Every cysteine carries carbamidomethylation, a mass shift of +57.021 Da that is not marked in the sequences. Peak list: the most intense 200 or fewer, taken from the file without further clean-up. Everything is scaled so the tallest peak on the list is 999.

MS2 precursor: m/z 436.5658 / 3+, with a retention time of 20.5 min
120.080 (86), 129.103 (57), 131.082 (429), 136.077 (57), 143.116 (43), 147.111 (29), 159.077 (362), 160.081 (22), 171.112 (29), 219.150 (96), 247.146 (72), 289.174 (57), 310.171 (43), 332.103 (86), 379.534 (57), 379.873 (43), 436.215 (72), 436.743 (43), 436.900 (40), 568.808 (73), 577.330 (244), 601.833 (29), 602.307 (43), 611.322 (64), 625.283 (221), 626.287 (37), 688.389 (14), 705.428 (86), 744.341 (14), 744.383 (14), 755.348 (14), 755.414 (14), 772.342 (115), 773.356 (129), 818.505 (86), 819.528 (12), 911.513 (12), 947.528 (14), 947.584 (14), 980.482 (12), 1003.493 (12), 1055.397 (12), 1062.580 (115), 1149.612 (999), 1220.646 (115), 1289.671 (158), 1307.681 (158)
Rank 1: SASDEIKPGLYK
Estimated probability: 99%
Monoisotopic mass: 1306.6769 Da
Precursor error: -1.0 ppm
Protein: Ribosome assembly factor mrt4 (LOC101495578, A0A1S2XBS2)
Organism: Cicer arietinum
Precursor neutral mass: 1306.676 Da
Interpreted peaks:
ion	m/z
y1-18	129.103
a2	131.082
imm(Y)	136.077
int. GL-28	143.116
y1	147.111
b2	159.077
b2 iso1	160.081
int. GL	171.112
y5^2	289.174
y2	310.171
y5	577.330
y11-18^2	601.833
y11-17^2	602.307
y6-17	688.389
y6	705.428
y7	818.505
y9	1062.580
y10	1149.612
y11	1220.646
p	1307.681

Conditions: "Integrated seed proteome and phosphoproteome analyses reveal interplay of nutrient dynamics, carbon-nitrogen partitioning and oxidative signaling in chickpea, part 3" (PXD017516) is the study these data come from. This one is from Cicer arietinum. Phosphoproteome study of chickpea seeds across three sequential developmental phases (nutrient synthesis, accumulation and utilization), spanning the photoheterotrophic developing seed to mature and germinating seeds. TiO2-enriched phosphopeptides from each phase were analysed in triplicate. Enzymatic digestion was performed using trypsin. Measurements were performed with TripleTOF 6600 as the instrument.